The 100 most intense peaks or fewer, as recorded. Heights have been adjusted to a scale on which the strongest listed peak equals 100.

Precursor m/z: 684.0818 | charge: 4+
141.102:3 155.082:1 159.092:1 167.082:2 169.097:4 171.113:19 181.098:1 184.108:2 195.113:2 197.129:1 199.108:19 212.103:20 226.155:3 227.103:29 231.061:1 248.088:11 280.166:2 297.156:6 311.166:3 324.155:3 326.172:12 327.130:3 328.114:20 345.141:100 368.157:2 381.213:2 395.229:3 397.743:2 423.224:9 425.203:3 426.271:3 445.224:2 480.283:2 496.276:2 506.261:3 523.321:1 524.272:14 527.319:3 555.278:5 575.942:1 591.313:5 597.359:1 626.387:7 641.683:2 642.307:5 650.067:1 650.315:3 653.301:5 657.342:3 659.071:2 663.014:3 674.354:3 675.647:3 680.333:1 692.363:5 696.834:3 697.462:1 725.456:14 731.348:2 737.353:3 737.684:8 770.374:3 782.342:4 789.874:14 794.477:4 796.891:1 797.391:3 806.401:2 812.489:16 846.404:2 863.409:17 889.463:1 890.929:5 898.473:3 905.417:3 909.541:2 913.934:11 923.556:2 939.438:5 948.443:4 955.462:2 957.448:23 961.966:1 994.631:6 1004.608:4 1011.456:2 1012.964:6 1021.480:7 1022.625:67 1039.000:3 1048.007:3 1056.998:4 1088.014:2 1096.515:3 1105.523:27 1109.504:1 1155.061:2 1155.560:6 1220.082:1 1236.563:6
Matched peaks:
- W immonium, 159.092
- a2, 171.113
- b2-18, 181.098
- b2, 199.108
- internal PAQ, 297.156
- internal PPE, 324.155
- internal PEV, 326.172
- y3, 368.157
- internal PPEV, 423.224
- b4, 425.203
- a5, 496.276
- b5-18, 506.261
- b5, 524.272
- y13^3, 575.942
- internal PPEVPA, 591.313
- y5, 653.301
- b7-18, 674.354
- b7, 692.363
- y11^2, 696.834
- y18^3, 737.353
- y18^3 13C, 737.684
- y19^3, 770.374
- y6, 782.342
- y12^2, 789.874
- y13^2, 863.409
- y14-17^2, 905.417
- y14^2, 913.934
- y15-18^2, 948.443
- y15^2, 957.448
- y8, 1011.456
- y16-17^2, 1012.964
- y16^2, 1021.480
- y17^2, 1056.998
- b19-18^2, 1096.515
- b19^2, 1105.523
- y19^2, 1155.061
- b11, 1155.560
- y10, 1236.563
Candidate peptides:
  TPPEVPAQSTFWRPQTQEERPHD (confidence 99%)
Mods: none
Formula: C120H177N35O39
Explained intensity: 39%
Bonds covered: 16 of 22
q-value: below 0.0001
From protein: Transmembrane protein C16orf54 homolog (Q8C708)
Position in protein: 142-164
Organism: Mus musculus
Order taken from the database: T1-P2, P3-E4, P14-Q15, T16-Q17, P21-D23

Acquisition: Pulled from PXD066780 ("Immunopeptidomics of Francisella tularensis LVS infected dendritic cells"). Proteolytic digestion was not part of the sample preparation. Instrument used: Q Exactive.